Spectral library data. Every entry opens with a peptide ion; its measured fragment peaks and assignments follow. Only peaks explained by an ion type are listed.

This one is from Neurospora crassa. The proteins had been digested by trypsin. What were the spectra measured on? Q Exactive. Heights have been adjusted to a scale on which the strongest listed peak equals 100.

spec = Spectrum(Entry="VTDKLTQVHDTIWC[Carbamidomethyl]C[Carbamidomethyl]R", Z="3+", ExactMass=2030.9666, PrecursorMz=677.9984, x=[101.071, 110.072, 129.112, 133.044, 159.092, 173.129, 175.120, 183.113, 189.088, 200.139, 201.124, 217.082, 228.135, 230.113, 244.130, 253.092, 325.187, 329.181, 335.147, 343.197, 478.153, 495.180, 557.332, 574.244, 681.260, 738.325, 794.337, 794.865, 795.363, 895.392, 1010.414, 1147.479, 1246.538], abundance=[17, 100, 6, 7, 18, 41, 59, 17, 7, 13, 33, 21, 8, 17, 21, 22, 13, 6, 6, 6, 6, 16, 7, 14, 59, 19, 18, 13, 15, 46, 58, 39, 15], annotation=["immonium Q", "immonium H", "immonium R", "immonium C(cam)", "immonium W", "a2", "y1", "b2-H2O", "int. TD-CO", "int. QV-CO", "b2", "int. TD", "int. QV", "int. TQ", "int. DK", "int. HD", "int. LTQ-H2O", "int. TQV", "y2", "int. LTQ", "y3-NH3", "y3", "b5", "y8++", "y4", "y11++", "y5", "y12++", "y12++ iso1", "y6", "y7", "y8", "y9"])
How sure: 0.99

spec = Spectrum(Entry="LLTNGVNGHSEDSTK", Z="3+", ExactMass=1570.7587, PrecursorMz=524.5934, x=[102.056, 110.072, 129.103, 130.086, 147.113, 172.072, 199.181, 216.098, 227.175, 248.161, 271.139, 273.121, 335.194, 450.222, 487.711, 565.761, 614.267, 666.297, 803.361, 860.376, 957.387, 974.415, 1130.498], abundance=[5, 67, 76, 38, 51, 8, 100, 25, 25, 7, 8, 34, 21, 18, 18, 7, 5, 45, 7, 18, 8, 35, 6], annotation=["immonium E", "immonium H", "y1-H2O", "y1-NH3", "y1", "int. NG", "a2", "int. TN", "b2", "y2", "int. NGV", "int. TNG", "y3", "y4", "y9++", "y11++", "y12-NH3++", "y6", "y7", "y8", "y9-NH3", "y9", "y11"])
How sure: 0.99

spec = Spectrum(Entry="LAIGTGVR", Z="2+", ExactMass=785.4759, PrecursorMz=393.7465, x=[112.088, 157.134, 158.093, 175.120, 185.129, 216.098, 240.135, 258.147, 274.188, 329.184, 432.257, 471.272, 489.280, 602.364, 673.402], abundance=[11, 96, 20, 100, 28, 15, 8, 8, 7, 9, 10, 6, 57, 89, 36], annotation=["immonium R-NH3", "a2", "y1-NH3", "y1", "b2", "int. GTG", "int. TGV-H2O", "int. TGV", "y2", "int. IGTG", "y4", "y5-H2O", "y5", "y6", "y7"])
How sure: 0.99